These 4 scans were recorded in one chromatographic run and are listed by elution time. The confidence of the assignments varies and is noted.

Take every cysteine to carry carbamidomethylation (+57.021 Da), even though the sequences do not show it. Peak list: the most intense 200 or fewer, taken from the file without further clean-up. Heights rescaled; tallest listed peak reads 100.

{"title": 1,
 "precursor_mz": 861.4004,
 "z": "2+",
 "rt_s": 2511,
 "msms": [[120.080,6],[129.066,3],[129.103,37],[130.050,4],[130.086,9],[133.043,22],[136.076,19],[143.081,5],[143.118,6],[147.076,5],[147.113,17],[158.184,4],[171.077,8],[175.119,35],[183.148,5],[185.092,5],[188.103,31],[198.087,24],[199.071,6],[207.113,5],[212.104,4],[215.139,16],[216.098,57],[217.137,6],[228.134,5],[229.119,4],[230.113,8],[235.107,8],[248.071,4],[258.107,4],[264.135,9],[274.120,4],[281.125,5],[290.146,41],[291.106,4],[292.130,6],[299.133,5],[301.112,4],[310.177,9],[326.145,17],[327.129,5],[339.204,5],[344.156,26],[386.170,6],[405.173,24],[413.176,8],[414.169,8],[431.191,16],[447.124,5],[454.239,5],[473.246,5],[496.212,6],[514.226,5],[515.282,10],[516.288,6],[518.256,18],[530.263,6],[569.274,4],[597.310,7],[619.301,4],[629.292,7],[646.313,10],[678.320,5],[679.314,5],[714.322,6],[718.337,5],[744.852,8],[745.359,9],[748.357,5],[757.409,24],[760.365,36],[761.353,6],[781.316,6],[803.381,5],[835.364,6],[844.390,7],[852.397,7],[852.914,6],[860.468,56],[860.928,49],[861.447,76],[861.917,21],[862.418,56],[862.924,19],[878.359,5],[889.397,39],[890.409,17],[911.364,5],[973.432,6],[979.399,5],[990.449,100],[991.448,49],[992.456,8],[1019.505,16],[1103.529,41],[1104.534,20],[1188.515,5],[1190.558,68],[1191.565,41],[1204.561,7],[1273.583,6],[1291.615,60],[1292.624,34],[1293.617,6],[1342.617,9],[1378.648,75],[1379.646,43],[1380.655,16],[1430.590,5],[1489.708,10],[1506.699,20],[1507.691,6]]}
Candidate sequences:
#1 NTQSTSLTENQLDDR (prob. 99%)
Mass error: -0.1 ppm | Order taken from the database: N1-T2
Interpreted peaks: y1 (175.119); a2 (188.103); b2-H2O (198.087); b2-NH3 (199.071); int(TQ-H2O) (212.104); int(LT) (215.139); b2 (216.098); int(LD) (229.119); int(TQ) (230.113); y2 (290.146); b3-H2O (326.145); b3-NH3 (327.129); b3 (344.156); y3 (405.173); b4-H2O (413.176); b4-NH3 (414.169); b4 (431.191); b5-H2O (514.226); y4 (518.256); y5-NH3 (629.292); y5 (646.313); y13-H2O^2 (744.852); y13-H2O^2+i (745.359); y6 (760.365); p-H2O^2 (852.397); y7 (889.397); y7+i (890.409); y8-NH3 (973.432); y8 (990.449); y8+i (991.448); y8+2i (992.456); y9 (1103.529); y9+i (1104.534); y10 (1190.558); y10+i (1191.565); b11 (1204.561); y11-H2O (1273.583); y11 (1291.615); y11+i (1292.624); y11+2i (1293.617); y12 (1378.648); y12+i (1379.646); y12+2i (1380.655); y13 (1506.699); y13+i (1507.691)

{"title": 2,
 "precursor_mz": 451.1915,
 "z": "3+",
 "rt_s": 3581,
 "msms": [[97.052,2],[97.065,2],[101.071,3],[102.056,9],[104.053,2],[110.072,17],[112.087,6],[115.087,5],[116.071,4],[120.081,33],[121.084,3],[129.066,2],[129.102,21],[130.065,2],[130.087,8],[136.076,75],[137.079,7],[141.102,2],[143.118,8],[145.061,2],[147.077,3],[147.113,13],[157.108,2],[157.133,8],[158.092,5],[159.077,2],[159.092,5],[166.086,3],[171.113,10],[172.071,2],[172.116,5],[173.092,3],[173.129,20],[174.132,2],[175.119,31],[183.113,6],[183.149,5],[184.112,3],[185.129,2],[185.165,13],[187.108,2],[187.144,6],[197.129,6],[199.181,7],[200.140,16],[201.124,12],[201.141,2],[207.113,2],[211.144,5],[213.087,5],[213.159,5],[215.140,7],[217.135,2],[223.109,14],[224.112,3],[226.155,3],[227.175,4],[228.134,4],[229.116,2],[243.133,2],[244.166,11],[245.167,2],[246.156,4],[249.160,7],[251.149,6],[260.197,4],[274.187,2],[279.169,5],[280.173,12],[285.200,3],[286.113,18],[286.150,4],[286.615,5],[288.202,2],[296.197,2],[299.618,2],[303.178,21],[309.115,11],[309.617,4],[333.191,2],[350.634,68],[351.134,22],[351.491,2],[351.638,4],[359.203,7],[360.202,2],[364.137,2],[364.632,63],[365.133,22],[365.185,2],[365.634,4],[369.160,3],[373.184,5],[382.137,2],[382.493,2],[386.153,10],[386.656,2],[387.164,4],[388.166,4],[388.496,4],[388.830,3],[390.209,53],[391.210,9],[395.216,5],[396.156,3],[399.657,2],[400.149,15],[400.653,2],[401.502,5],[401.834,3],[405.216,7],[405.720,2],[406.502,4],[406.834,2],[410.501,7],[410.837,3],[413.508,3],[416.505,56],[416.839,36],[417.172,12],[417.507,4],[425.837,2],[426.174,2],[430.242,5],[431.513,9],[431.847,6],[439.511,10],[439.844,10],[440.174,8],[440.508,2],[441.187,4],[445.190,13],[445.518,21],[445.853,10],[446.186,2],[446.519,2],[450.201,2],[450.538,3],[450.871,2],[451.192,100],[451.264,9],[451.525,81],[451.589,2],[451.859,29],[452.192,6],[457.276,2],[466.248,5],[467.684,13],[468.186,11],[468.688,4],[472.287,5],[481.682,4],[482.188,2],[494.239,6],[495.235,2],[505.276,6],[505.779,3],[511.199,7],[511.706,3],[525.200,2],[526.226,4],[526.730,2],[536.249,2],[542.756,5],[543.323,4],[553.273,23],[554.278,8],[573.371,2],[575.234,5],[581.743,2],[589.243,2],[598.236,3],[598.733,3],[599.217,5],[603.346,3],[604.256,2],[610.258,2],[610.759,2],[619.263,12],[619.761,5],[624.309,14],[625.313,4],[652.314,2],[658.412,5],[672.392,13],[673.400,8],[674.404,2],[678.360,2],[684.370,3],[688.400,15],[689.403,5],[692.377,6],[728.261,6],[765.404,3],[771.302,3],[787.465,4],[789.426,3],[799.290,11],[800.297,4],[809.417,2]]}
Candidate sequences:
#1 NGEFLEAYSGAR and a calcium ion in place of two protons (+37.947 Da), position not fixed by the fragments (prob. 90%)
Interpreted peaks: immonium E (102.056); immonium R-NH3 (112.087); immonium F (120.081); immonium F+i (121.084); immonium Y (136.076); immonium Y+i (137.079); y1-H2O (157.108); y1-NH3 (158.092); b2 (172.071); y1 (175.119); y2 (246.156); y3-NH3 (286.150); y3 (303.178); y4-NH3 (373.184); y4 (390.209); y4+i (391.210); y7^2 (396.156); p-H2O^3 (445.190); p-NH3^3 (445.518); p-NH3^3+i (445.853); p-NH3^3+2i (446.186); p-NH3^3+3i (446.519); p^3 (451.192); p^3+i (451.525); p^3+2i (451.859); p^3+3i (452.192); y9^2 (526.226); y9^2+i (526.730); y5-NH3 (536.249); y5 (553.273); y5+i (554.278); y10-H2O^2 (581.743); y11-H2O^2 (610.258); y11-H2O^2+i (610.759); y11^2 (619.263); y11^2+i (619.761); y6 (624.309); y6+i (625.313); b6 (728.261); a7 (771.302); b7 (799.290); b7+i (800.297)

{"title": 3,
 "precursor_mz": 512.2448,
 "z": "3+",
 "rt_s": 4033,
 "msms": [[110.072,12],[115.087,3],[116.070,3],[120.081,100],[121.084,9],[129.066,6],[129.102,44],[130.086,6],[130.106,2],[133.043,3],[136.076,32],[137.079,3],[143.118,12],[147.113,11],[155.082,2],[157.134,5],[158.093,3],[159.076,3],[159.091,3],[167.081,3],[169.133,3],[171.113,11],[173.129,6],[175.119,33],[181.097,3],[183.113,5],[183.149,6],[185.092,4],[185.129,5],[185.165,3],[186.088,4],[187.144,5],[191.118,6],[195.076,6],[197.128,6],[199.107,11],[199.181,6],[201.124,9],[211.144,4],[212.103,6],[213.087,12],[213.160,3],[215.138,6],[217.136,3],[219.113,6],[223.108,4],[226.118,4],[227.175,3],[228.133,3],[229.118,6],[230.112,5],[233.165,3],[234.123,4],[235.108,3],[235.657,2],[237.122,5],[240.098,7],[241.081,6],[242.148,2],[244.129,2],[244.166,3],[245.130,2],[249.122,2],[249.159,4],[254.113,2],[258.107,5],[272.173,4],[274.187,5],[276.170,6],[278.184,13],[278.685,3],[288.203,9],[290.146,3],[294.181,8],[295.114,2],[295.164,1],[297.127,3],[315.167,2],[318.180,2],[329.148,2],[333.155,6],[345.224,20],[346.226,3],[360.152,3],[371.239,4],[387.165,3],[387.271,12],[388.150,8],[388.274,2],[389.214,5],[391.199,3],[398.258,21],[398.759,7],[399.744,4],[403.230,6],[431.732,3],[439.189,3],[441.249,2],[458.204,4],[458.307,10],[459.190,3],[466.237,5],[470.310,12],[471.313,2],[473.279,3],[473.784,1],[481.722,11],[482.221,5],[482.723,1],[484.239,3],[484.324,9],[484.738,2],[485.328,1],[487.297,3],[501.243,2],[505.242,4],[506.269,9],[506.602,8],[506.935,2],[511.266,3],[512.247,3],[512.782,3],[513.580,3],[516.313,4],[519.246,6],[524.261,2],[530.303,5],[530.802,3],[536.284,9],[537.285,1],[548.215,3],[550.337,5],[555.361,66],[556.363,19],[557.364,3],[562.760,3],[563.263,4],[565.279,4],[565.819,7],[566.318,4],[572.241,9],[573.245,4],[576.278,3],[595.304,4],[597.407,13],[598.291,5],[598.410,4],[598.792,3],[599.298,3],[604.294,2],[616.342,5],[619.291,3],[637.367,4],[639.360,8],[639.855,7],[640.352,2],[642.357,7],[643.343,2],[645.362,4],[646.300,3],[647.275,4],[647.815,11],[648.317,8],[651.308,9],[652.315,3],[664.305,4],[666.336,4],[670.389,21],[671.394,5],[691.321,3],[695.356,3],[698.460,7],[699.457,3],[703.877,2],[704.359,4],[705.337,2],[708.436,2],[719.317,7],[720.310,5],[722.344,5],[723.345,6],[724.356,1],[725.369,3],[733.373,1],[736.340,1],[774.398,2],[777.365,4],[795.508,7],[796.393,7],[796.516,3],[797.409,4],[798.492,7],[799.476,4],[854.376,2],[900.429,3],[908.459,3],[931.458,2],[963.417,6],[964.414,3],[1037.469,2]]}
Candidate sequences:
#1 QPHSDVFADFVDR selected as M+2 (prob. 80%)
Interpreted peaks: immonium H (110.072); immonium F (120.081); immonium F+i (121.084); y1-NH3 (158.093); y1 (175.119); b2 (226.118); y2 (290.146); int(VFA) (318.180); y3 (389.214); int(HSDV) (439.189); y4 (536.284); y4+i (537.285); b5-NH3 (548.215); b6-NH3 (647.275); y5 (651.308); y5+i (652.315); b6 (664.305); y6 (722.344); y6+i (723.345)

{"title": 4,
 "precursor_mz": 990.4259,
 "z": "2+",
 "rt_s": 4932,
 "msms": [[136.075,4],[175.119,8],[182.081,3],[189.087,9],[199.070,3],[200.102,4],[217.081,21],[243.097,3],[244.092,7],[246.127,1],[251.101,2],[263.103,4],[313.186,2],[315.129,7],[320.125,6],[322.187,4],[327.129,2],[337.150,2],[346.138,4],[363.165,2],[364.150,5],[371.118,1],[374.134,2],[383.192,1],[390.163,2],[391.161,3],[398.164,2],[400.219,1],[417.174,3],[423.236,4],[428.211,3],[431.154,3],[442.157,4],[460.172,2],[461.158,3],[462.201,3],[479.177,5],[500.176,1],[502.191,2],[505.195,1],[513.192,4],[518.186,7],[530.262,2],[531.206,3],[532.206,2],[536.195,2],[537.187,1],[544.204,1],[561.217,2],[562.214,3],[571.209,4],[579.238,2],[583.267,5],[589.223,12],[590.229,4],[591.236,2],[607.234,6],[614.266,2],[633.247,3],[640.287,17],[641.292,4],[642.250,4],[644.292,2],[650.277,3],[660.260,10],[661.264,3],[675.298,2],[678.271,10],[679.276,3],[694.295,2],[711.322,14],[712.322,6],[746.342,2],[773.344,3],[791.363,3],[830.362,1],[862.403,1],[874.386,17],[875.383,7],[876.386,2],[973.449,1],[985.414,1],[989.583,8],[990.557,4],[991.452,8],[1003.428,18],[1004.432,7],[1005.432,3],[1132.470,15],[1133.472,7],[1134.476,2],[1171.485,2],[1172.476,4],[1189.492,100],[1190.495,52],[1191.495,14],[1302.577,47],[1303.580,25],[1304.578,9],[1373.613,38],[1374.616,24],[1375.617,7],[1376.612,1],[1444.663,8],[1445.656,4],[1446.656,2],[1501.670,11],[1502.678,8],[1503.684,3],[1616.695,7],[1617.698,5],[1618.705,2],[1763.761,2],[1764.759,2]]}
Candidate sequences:
#1 SEFDGAALGEEYAGCTFR (prob. 99%)
Mass error: +0.3 ppm | Order taken from the database: S1-E2
Interpreted peaks: immonium Y (136.075); y1 (175.119); a2 (189.087); b2-H2O (199.070); int(GAA) (200.102); b2 (217.081); int(DGA) (244.092); int(FD) (263.103); int(GAAL) (313.186); int(DGAA) (315.129); int(FDG) (320.125); y2 (322.187); b3-H2O (346.138); b3 (364.150); int(FDGA) (391.161); y3 (423.236); b4 (479.177); b5-H2O (518.186); b5 (536.195); a6 (579.238); y4 (583.267); b6-H2O (589.223); b6-H2O+i (590.229); b6-H2O+2i (591.236); b6 (607.234); y5 (640.287); y5+i (641.292); a7 (650.277); b7-H2O (660.260); b7-H2O+i (661.264); b7 (678.271); b7+i (679.276); y6-NH3 (694.295); y6 (711.322); y6+i (712.322); b8-H2O (773.344); b9-H2O (830.362); y7 (874.386); y7+i (875.383); y7+2i (876.386); y8-H2O (985.414); y8 (1003.428); y8+i (1004.432); y8+2i (1005.432); y9 (1132.470); y9+i (1133.472); y9+2i (1134.476); y10-H2O (1171.485); y10-NH3 (1172.476); y10 (1189.492); y10+i (1190.495); y10+2i (1191.495); y11 (1302.577); y11+i (1303.580); y11+2i (1304.578); y12 (1373.613); y12+i (1374.616); y12+2i (1375.617); y12+3i (1376.612); y14 (1501.670); y14+i (1502.678); y14+2i (1503.684); y15 (1616.695); y15+i (1617.698); y15+2i (1618.705); y16 (1763.761); y16+i (1764.759)

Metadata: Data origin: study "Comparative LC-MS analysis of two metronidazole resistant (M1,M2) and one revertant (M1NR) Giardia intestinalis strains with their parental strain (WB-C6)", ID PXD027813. The biological material was derived from Giardia lamblia ATCC 50803. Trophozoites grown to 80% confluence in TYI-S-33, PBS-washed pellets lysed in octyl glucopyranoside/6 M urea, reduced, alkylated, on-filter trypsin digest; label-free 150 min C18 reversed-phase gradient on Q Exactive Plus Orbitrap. Sample conditions: material: trophozoite cells; medium: TYI-S-33; strain: WB-C6; genotype: parental, metronidazole sensitive. Protein digestion was performed with trypsin. MS instrument: Q Exactive Plus | fragmentation: HCD.